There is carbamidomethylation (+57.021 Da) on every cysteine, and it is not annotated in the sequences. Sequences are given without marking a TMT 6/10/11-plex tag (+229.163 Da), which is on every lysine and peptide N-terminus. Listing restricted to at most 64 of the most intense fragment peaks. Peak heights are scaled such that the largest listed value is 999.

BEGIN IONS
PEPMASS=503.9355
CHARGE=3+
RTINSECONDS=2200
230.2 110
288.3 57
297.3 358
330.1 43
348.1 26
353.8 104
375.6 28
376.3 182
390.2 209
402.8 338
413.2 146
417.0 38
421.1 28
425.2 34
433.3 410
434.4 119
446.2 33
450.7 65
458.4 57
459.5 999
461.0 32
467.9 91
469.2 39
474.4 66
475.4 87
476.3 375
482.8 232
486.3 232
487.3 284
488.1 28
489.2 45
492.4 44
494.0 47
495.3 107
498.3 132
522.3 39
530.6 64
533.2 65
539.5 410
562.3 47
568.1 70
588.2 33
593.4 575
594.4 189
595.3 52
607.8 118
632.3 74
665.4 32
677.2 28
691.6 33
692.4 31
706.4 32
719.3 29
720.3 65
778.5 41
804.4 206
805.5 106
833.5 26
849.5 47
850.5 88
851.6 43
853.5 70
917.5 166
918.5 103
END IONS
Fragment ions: y3^2+ 297.3, y4^2+ 353.8, y1 376.3, b1 390.2, b6^2+ 402.8, y2 433.3, y2 iso1 434.4, b7^2+ 459.5, p-H2O^3+ 498.3, b8^2+ 539.5, b3 562.3, y3 593.4, y3 iso1 594.4, y4 706.4, b6 804.4, b6 iso1 805.5, b7 917.5, b7 iso1 918.5
Top hit: CATGNALCGK
Match confidence: very strong
Mods: only the fixed ones; Monoisotopic mass: 1508.7845 Da; Intensity explained: 58%; Bond coverage: 6 of 9; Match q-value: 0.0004; Species: Homo sapiens; Neutral mass: 1508.785 Da; Residues whose order the peaks leave open: A2-T3, G4-A6

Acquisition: The biological material was derived from Homo sapiens. Proteolytic enzyme: trypsin. Spectra were acquired by CID fragmentation; the instrument was Orbitrap Fusion Lumos. The fragment scans are low resolution (about ±0.5 m/z).